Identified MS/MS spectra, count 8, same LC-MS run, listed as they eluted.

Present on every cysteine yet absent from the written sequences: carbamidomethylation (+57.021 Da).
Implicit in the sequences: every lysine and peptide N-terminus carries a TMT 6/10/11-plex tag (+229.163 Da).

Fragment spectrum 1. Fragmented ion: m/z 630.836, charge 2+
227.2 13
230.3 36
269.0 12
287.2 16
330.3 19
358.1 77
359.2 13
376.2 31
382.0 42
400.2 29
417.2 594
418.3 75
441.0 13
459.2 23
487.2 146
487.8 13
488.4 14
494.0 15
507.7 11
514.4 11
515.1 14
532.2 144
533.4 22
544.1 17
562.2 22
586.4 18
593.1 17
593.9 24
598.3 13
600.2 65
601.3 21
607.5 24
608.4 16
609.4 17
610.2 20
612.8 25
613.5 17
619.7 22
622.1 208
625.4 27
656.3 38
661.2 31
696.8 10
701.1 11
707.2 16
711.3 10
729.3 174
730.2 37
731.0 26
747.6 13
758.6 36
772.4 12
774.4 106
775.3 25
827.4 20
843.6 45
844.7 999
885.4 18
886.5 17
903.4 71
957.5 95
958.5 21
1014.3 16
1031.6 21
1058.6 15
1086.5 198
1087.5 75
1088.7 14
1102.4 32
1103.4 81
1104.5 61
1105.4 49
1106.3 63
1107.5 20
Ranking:
- QELEDLER (secure)
Modifications: only the fixed ones
Elemental formula: C50[13C]4H90N13[15N]O20
Calculated mass: 1259.6560 Da
Intensity explained: 46%
Bond coverage: 7 of 7
Residues whose order the peaks leave open: none
Explained peaks:
| m/z | ion |
|---|---|
| 358.1 | b1 |
| 359.2 | b1 M+1 |
| 400.2 | y3-NH3 |
| 417.2 | y3 |
| 418.3 | y3 M+1 |
| 459.2 | a2 |
| 487.2 | b2 |
| 532.2 | y4 |
| 600.2 | b3 |
| 601.3 | b3 M+1 |
| 661.2 | y5 |
| 729.3 | b4 |
| 730.2 | b4 M+1 |
| 774.4 | y6 |
| 775.3 | y6 M+1 |
| 827.4 | b5-NH3 |
| 903.4 | y7 |
| 957.5 | b6 |
| 958.5 | b6 M+1 |
| 1086.5 | b7 |
| 1087.5 | b7 M+1 |

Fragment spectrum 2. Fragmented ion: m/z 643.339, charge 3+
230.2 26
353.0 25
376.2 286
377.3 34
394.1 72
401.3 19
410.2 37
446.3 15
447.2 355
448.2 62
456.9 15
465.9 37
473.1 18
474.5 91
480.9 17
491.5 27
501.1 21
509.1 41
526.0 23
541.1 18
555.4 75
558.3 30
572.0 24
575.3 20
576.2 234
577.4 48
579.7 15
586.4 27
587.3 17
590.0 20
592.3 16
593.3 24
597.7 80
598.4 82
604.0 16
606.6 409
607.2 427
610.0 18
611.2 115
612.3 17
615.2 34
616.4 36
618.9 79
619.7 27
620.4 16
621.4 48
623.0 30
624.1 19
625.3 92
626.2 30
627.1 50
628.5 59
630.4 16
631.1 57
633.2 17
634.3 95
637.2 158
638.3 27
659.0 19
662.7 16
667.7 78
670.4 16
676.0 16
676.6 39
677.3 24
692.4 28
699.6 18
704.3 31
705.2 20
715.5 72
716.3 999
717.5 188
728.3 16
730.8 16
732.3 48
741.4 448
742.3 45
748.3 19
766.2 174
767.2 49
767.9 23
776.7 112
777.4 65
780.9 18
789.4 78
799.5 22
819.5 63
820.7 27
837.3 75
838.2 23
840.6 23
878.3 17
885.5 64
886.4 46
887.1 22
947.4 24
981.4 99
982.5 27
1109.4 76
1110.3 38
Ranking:
- EDLEPPAQDQEAK (secure)
Modifications: only the fixed ones
Elemental formula: C77[13C]8H136N18[15N]2O30
Calculated mass: 1926.9940 Da
Intensity explained: 53%
Bond coverage: 7 of 12
Organism: Mus musculus
Residues whose order the peaks leave open: E1-E4, P5-A7
Explained peaks:
| m/z | ion |
|---|---|
| 376.2 | y1 |
| 377.3 | y1 M+1 |
| 447.2 | y2 |
| 448.2 | y2 M+1 |
| 474.5 | y6++ |
| 576.2 | y3 |
| 597.7 | y9-H2O++ |
| 607.2 | y9++ |
| 637.2 | p-H2O+++ |
| 704.3 | y4 |
| 716.3 | b4 |
| 717.5 | b4 M+1 |
| 741.4 | b11++ |
| 776.7 | b12++ or y12-H2O++ |
| 819.5 | y5 |
| 947.4 | y6 |
| 981.4 | b7 |
| 982.5 | b7 M+1 |
| 1109.4 | b8 |
| 1110.3 | b8 M+1 |

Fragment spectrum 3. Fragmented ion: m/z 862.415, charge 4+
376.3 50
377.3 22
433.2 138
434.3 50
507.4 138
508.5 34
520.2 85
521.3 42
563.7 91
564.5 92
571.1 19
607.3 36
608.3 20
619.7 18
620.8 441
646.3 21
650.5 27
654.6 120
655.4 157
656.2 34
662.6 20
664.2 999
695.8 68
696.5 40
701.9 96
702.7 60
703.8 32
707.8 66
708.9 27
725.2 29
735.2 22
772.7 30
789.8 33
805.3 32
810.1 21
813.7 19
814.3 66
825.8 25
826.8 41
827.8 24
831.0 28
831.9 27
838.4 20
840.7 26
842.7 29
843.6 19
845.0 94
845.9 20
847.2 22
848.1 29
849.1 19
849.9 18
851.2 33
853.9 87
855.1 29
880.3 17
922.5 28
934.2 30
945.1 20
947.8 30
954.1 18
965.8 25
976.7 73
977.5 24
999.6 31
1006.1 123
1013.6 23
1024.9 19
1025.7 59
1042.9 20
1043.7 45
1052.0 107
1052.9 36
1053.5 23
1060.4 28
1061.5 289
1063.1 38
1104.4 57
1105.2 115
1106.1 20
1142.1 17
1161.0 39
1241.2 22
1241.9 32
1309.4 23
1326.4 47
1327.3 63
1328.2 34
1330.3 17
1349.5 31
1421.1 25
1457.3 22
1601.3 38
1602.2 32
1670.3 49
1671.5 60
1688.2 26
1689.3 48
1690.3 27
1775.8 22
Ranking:
- HEATSEEILSPPSDSGGPDGSVTSSEGSSGK (probable)
Modifications: only the fixed ones
Elemental formula: C136[13C]8H230N36[15N]2O59
Calculated mass: 3445.6374 Da
Intensity explained: 40%
Bond coverage: 8 of 30
Organism: Mus musculus
Residues whose order the peaks leave open: H1-E7, S10-E26
Explained peaks:
| m/z | ion |
|---|---|
| 376.3 | y1 |
| 433.2 | y2 |
| 434.3 | y2 M+1 |
| 507.4 | b7++ |
| 520.2 | y3 |
| 563.7 | b8++ |
| 607.3 | y4 |
| 620.8 | b9++ |
| 646.3 | y5-H2O |
| 664.2 | y5 |
| 853.9 | y17-H2O++ |
| 1013.6 | b7 |
| 1052.0 | y21-H2O++ |
| 1104.4 | y22++ |
| 1161.0 | y23++ |

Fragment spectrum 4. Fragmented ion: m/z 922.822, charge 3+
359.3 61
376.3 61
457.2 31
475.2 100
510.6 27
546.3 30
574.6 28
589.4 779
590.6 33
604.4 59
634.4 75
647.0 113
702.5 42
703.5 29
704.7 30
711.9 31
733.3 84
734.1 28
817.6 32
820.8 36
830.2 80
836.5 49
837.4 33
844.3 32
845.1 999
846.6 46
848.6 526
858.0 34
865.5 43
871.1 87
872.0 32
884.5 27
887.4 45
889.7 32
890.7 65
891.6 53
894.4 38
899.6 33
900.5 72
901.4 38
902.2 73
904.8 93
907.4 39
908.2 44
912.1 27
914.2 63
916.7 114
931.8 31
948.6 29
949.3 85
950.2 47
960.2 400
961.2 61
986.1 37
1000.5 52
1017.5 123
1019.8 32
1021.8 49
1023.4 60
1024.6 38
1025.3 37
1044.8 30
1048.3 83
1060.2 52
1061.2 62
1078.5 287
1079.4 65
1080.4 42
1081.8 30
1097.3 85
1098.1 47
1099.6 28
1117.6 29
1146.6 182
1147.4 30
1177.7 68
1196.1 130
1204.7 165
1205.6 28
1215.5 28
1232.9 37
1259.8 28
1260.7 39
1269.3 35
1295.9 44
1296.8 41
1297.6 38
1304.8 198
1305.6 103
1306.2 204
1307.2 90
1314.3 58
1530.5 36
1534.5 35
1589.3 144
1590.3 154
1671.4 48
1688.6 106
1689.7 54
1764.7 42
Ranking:
- ETSSVDTEPGLEDSKEEVK (secure)
Modifications: only the fixed ones
Elemental formula: C109[13C]12H199N24[15N]3O45
Calculated mass: 2765.4427 Da
Intensity explained: 52%
Bond coverage: 9 of 18
Organism: Mus musculus
Residues whose order the peaks leave open: T2-D6, P9-E12, S14-E16
Explained peaks:
| m/z | ion |
|---|---|
| 376.3 | y1 |
| 457.2 | y2-H2O |
| 475.2 | y2 |
| 589.4 | y6++ |
| 604.4 | y3 |
| 647.0 | y7++ |
| 733.3 | y4 or b5 |
| 830.2 | b6-H2O or b14-H2O++ |
| 845.1 | y11++ |
| 848.6 | b6 |
| 916.7 | p-H2O+++ |
| 949.3 | b7 |
| 950.2 | b7 M+1 |
| 960.2 | y13++ |
| 1017.5 | b15++ or y14++ |
| 1078.5 | b8 |
| 1079.4 | b8 M+1 |
| 1146.6 | b17++ |
| 1177.7 | y6 |
| 1196.1 | b18++ |
| 1204.7 | y18++ |

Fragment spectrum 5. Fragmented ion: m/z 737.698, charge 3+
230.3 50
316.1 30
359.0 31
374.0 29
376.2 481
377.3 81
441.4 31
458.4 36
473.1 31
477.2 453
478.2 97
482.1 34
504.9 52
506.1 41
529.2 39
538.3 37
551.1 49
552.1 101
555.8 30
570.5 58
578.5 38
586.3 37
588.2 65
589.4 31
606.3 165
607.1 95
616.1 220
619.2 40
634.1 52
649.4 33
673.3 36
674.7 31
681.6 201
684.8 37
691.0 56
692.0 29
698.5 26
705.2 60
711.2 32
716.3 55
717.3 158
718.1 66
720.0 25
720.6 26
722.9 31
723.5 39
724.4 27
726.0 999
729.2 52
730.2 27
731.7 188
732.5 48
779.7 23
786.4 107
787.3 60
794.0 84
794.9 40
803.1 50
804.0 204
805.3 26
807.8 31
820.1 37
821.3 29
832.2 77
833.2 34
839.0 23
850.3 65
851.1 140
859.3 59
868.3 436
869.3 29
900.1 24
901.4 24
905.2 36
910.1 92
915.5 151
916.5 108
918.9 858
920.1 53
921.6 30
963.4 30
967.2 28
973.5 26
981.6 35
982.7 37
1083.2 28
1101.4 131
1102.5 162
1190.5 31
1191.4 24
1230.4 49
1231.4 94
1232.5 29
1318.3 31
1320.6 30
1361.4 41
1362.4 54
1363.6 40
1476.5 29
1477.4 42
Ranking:
- VQESLEGEEMDEETK (secure)
Modifications: only the fixed ones
Elemental formula: C86[13C]8H153N19[15N]2O37S
Calculated mass: 2210.0666 Da
Intensity explained: 48%
Bond coverage: 10 of 14
Residues whose order the peaks leave open: V1-E3, G7-E8, D11-E12
Explained peaks:
| m/z | ion |
|---|---|
| 376.2 | y1 |
| 377.3 | y1 M+1 |
| 477.2 | y2 |
| 478.2 | y2 M+1 |
| 555.8 | y7++ |
| 586.3 | b3 |
| 606.3 | y3 |
| 616.1 | b9++ |
| 673.3 | b4 |
| 681.6 | b10++ |
| 717.3 | y4-H2O |
| 718.1 | y4-H2O M+1 |
| 731.7 | p-H2O+++ |
| 786.4 | b5 |
| 787.3 | b5 M+1 |
| 850.3 | y5 |
| 868.3 | b13++ |
| 915.5 | b6 |
| 916.5 | b6 M+1 |
| 918.9 | b14++ |
| 963.4 | y6-H2O |
| 1101.4 | b8 |

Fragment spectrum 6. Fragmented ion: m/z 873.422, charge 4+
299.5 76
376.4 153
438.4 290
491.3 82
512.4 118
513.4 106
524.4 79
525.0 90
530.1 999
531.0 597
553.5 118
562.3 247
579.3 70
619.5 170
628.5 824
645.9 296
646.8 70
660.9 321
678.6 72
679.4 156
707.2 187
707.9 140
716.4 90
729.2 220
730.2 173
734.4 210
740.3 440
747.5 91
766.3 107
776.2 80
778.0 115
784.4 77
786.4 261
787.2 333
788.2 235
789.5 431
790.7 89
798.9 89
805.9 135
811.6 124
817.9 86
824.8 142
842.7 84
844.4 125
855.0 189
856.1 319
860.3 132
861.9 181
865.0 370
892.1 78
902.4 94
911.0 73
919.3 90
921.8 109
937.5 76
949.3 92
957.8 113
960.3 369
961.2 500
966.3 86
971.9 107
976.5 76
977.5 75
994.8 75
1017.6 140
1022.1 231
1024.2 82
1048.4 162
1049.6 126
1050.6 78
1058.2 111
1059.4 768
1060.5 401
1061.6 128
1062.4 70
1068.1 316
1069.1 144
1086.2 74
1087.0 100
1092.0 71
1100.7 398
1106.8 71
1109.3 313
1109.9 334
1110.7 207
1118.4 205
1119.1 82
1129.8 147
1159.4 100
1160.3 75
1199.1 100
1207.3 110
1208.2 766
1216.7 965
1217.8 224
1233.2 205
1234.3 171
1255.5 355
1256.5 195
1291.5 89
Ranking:
- QTAEEMEGQSQEADGVNTTPVPSPASEDK (secure)
Modifications: only the fixed ones
Elemental formula: C138[13C]8H234N36[15N]2O58S
Calculated mass: 3489.6459 Da
Intensity explained: 36%
Bond coverage: 14 of 28
Organism: Mus musculus
Residues whose order the peaks leave open: Q1-A3, E4-M6, G8-S10, E12-A13, D14-G15, P20-V21, P22-A25, S26-E27, D28-K29
Explained peaks:
| m/z | ion |
|---|---|
| 491.3 | y2 |
| 530.1 | b3 |
| 628.5 | y10++ |
| 707.2 | y4 |
| 786.4 | y13++ |
| 911.0 | b15++ |
| 919.3 | b6 |
| 921.8 | y16++ |
| 960.3 | b16++ |
| 1017.6 | b17++ |
| 1022.1 | y18++ |
| 1048.4 | b7 |
| 1049.6 | b7 M+1 |
| 1059.4 | y8 |
| 1060.5 | y8 M+1 |
| 1068.1 | b18++ |
| 1086.2 | y19++ |
| 1109.3 | b19-H2O++ |
| 1118.4 | b19++ |
| 1216.7 | b21++ |
| 1255.5 | y10 |
| 1256.5 | y10 M+1 |

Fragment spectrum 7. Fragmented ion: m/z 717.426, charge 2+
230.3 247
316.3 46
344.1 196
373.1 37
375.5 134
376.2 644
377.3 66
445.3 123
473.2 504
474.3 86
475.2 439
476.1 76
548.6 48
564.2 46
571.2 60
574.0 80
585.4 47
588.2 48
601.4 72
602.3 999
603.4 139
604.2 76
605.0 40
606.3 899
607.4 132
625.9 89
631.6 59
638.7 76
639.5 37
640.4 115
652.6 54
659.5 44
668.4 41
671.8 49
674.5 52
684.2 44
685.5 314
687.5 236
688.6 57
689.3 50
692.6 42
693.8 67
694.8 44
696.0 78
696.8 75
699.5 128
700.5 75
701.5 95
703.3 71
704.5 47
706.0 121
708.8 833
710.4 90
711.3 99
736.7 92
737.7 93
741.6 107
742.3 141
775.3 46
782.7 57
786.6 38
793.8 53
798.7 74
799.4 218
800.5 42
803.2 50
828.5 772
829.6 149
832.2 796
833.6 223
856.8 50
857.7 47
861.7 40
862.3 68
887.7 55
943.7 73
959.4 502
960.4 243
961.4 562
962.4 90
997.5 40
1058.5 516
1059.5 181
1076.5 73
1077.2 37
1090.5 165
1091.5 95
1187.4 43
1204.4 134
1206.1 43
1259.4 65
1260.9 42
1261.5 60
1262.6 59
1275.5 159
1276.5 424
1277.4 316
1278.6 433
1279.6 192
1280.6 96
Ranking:
- NEELIMVK (secure)
Modifications: only the fixed ones
Elemental formula: C58[13C]8H114N12[15N]2O18S
Calculated mass: 1432.8365 Da
Intensity explained: 52%
Bond coverage: 6 of 7
Organism: Mus musculus
Residues whose order the peaks leave open: none
Explained peaks:
| m/z | ion |
|---|---|
| 316.3 | a1 |
| 344.1 | b1 |
| 376.2 | y1 |
| 377.3 | y1 M+1 |
| 445.3 | a2 |
| 473.2 | b2 |
| 474.3 | b2 M+1 |
| 475.2 | y2 |
| 476.1 | y2 M+1 |
| 574.0 | a3 |
| 602.3 | b3 |
| 603.4 | b3 M+1 |
| 606.3 | y3 |
| 607.4 | y3 M+1 |
| 828.5 | b5 |
| 829.6 | b5 M+1 |
| 832.2 | y5 |
| 959.4 | b6 |
| 960.4 | b6 M+1 |
| 961.4 | y6 |
| 962.4 | y6 M+1 |
| 1058.5 | b7 |
| 1059.5 | b7 M+1 |
| 1090.5 | y7 |
| 1091.5 | y7 M+1 |

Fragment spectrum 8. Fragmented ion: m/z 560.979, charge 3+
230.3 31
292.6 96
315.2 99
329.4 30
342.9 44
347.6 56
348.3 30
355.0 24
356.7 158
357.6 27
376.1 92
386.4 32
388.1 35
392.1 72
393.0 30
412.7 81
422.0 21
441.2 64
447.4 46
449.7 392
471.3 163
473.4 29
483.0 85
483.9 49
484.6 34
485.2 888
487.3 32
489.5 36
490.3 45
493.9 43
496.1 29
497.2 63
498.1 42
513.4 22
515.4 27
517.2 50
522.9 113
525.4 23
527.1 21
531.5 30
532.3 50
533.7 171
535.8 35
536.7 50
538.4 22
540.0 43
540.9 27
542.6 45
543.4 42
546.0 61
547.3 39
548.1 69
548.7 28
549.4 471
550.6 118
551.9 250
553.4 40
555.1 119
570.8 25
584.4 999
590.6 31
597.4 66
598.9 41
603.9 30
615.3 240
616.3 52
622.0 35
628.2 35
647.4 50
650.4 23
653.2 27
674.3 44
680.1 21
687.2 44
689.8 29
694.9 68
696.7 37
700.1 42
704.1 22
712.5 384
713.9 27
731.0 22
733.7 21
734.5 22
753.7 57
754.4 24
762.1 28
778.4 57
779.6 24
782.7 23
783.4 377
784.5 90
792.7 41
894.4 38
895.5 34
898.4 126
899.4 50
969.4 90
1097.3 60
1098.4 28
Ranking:
- AQWPAWQPVNVR (secure)
Modifications: only the fixed ones
Elemental formula: C76[13C]4H118N21[15N]O18
Calculated mass: 1679.9099 Da
Intensity explained: 56%
Bond coverage: 6 of 11
Residues whose order the peaks leave open: A1-W3, P4-A5, N10-R12
Explained peaks:
| m/z | ion |
|---|---|
| 292.6 | y5++ |
| 356.7 | y6++ |
| 388.1 | y3 |
| 449.7 | y7++ |
| 485.2 | y8++ or b6++ |
| 487.3 | y4 |
| 533.7 | y9++ |
| 549.4 | b7++ |
| 555.1 | p-H2O+++ |
| 584.4 | y5 |
| 615.3 | b3 |
| 616.3 | b3 M+1 |
| 712.5 | y6 or b4 |
| 783.4 | b5 |
| 784.5 | b5 M+1 |
| 898.4 | y7 |
| 899.4 | y7 M+1 |
| 969.4 | y8 or b6 |

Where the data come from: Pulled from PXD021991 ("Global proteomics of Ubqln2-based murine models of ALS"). Species in the dataset: Homo sapiens and Mus musculus. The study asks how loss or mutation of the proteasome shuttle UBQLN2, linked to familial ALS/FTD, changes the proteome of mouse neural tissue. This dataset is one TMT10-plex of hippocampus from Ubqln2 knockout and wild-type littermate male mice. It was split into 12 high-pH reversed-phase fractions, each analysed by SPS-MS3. Sample details: material: hippocampus; tmt channels: Ubqln2 knockout and wild type littermates mixed; method: TMT10-plex SPS-MS3, Orbitrap Fusion; fraction: 4. The peptides come from proteins digested with trypsin. Fragmentation method: CID. Fragment tolerance: 0.5 m/z.